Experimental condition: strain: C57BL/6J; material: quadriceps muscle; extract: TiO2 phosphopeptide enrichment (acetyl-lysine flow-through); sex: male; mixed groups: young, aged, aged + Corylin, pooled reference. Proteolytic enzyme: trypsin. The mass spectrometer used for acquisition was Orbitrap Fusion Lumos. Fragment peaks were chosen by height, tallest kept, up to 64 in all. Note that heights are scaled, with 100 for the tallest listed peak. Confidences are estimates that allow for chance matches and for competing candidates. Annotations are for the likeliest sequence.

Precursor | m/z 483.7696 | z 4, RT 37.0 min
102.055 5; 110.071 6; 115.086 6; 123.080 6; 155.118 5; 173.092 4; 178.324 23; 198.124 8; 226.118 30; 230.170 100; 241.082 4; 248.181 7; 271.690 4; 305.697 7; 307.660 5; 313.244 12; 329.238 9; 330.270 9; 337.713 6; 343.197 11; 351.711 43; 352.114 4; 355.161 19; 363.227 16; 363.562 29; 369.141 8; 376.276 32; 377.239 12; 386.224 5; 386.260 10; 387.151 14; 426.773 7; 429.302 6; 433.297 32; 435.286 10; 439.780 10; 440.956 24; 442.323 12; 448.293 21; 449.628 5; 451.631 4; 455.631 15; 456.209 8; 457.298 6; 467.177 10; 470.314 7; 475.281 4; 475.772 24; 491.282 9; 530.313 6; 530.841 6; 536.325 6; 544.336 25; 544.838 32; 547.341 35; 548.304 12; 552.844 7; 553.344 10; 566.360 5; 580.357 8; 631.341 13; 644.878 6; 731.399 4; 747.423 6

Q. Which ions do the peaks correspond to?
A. 376.276 y1 +K[TMT6plex]; 433.297 y2 +G; 547.341 y3 +N; 747.423 y5 +AE; 552.844 y6++ +K[TMT6plex]; 377.239 b1 +[TMT6plex]-F; 491.282 b2 +N; 548.304 b3 +G; 530.313 y3-NH3; 631.341 b4-H3PO4; 544.336 b6-H3PO4++; 102.055 imm E; 230.170 intact tag; 544.838 b6-H3PO4++ isotope

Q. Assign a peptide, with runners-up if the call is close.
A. [TMT6plex]-FNGT[Phospho]VK[TMT6plex]AENGK[TMT6plex]
Estimated probability: 0.99

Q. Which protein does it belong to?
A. Glyceraldehyde-3-phosphate dehydrogenase (Gapdh, P16858), residues 54 to 64 (other genes whose proteins hold it: 2).

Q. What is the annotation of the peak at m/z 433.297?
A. It is y2 at m/z 433.297: the last 2 residues (GK), charge 1+.

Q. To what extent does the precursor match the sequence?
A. The expected m/z is 483.7694, making the error +0.4 ppm.

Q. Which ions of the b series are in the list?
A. b1, b2 and b3.